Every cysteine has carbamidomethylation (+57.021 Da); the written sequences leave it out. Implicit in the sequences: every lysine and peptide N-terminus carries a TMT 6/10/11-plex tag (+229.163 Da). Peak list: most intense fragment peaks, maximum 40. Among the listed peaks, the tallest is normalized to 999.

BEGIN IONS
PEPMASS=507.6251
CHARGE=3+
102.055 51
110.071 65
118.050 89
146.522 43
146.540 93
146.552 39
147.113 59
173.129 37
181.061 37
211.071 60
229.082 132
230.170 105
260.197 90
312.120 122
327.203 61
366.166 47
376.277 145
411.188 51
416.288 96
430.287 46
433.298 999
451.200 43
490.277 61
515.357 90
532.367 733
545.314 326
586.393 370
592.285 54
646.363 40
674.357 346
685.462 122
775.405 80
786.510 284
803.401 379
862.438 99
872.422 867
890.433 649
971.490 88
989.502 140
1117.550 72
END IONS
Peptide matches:
1. SLDEESVVGK (99%)
Mods: only the fixed ones | Elemental formula: C60[13C]8H115N13[15N]2O23 | Calculated monoisotopic mass: 1519.8499 Da | Precursor error: +2.3 ppm | Explained intensity: 70% | Backbone bonds with an ion: 8 of 9 | Species: Mus musculus | Order not fixed by the main ion series: S1-L2
Fragment ions:
| m/z | ion |
|---|---|
| 102.06 | imm(E) |
| 230.17 | whole tag |
| 376.28 | y1 |
| 430.29 | b2 |
| 433.30 | y2 |
| 532.37 | y3 |
| 545.31 | b3 |
| 646.36 | a4 |
| 674.36 | b4 |
| 775.41 | a5 |
| 803.40 | b5 |
| 862.44 | a6 |
| 872.42 | b6-H2O |
| 890.43 | b6 |
| 971.49 | b7-H2O |
| 989.50 | b7 |

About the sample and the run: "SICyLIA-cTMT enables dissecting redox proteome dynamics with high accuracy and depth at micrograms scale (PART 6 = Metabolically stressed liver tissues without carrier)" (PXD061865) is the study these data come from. Organism(s): Mus musculus. Digestion enzyme: trypsin. Instrument: Orbitrap Fusion Lumos. Peaks come from MaxQuant's processed lists, in which most multiply charged fragments are given as 1+.